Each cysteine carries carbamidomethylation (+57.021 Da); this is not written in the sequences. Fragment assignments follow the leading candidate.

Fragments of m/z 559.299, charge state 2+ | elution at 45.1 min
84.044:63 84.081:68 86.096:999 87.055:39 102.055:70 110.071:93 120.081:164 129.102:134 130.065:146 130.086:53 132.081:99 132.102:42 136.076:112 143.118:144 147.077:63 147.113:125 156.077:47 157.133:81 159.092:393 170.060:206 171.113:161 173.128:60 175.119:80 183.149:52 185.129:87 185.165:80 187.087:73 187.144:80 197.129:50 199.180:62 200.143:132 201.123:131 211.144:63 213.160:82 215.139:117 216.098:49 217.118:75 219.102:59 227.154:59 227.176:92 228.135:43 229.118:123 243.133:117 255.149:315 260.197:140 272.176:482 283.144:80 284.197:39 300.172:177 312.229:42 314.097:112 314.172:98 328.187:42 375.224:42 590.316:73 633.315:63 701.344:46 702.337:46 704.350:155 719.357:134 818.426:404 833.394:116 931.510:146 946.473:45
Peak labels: 147.113 -> y1 +K, 260.197 -> y2 +I, 375.224 -> y3 +D, 590.316 -> y5 +NT, 719.357 -> y6 +E, 818.426 -> y7 +V, 931.510 -> y8 +L, 300.172 -> b2 +WL, 129.102 -> y1-18, 130.086 -> y1-17, 701.344 -> y6-18, 702.337 -> y6-17, 272.176 -> a2, 185.165 -> int LV-28, 201.123 -> int VE-28, 213.160 -> int LV, 216.098 -> int NT, 229.118 -> int VE, 84.044 -> Imm-E-18, 84.081 -> Imm-K-17, 86.096 -> Imm-L/I, 87.055 -> Imm-N, 102.055 -> Imm-E, 159.092 -> Imm-W
Putative peptide: WLVENTDIK
Est. probability: 99%
Modifications: none
Intensity explained: 52%
Backbone bonds with an ion: 7 of 8
Neutral mass: 1116.583 Da
Stretches of unproven order: N5-T6

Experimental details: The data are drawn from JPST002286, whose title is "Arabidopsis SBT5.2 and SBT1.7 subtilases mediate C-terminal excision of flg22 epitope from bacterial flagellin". Cleavage enzyme: trypsin. Tandem mass spectra were obtained on Q Exactive by means of HCD fragmentation.